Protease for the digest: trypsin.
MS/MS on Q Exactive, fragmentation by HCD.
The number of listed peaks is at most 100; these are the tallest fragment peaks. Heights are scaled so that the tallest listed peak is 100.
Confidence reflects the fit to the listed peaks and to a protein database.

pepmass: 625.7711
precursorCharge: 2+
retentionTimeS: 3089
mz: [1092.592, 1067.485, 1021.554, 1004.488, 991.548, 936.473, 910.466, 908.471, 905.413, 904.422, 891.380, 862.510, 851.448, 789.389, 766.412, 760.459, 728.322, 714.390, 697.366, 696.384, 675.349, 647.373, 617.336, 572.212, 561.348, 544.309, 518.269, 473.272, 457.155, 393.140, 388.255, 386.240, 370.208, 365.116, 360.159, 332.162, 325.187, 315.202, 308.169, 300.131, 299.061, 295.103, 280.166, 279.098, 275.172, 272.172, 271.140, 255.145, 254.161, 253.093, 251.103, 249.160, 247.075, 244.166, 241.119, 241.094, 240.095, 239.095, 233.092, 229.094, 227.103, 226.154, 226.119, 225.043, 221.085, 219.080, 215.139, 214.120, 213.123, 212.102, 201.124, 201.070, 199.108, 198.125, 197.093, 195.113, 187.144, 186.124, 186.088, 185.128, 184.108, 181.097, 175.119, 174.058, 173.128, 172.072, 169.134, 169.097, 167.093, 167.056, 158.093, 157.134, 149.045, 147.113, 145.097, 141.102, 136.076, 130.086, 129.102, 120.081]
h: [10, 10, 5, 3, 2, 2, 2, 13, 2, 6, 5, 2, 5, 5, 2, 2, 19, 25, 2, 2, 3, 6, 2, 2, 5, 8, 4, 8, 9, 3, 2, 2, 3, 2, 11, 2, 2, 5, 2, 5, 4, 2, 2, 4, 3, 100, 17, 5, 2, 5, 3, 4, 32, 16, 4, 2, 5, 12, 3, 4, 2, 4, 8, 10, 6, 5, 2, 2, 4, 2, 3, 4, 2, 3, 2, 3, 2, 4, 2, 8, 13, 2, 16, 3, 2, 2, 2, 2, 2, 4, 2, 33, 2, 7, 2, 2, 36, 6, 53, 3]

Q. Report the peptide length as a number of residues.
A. It has 10 residues.

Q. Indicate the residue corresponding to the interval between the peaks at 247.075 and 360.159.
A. The interval measures 113.084 and matches leucine or isoleucine (L/I), residue mass 113.084.

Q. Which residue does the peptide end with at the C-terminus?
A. Arginine (R).

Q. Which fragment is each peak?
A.
136.08 immonium Y
158.09 y1-NH3
175.12 y1
219.08 a2
247.08 b2
254.16 y2-H2O
255.15 y2-NH3
272.17 y2
332.16 a3
360.16 b3
457.16 internal PEDD
728.32 y6
891.38 y7

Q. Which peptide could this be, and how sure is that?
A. MDIYPEDDPR
Match confidence: 0.95

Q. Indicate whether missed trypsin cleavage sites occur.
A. None were missed.

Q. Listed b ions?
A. b2 and b3.

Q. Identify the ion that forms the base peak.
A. The ion y2 gives the peak at m/z 272.172; it corresponds to the last 2 residues (PR), charge 1+.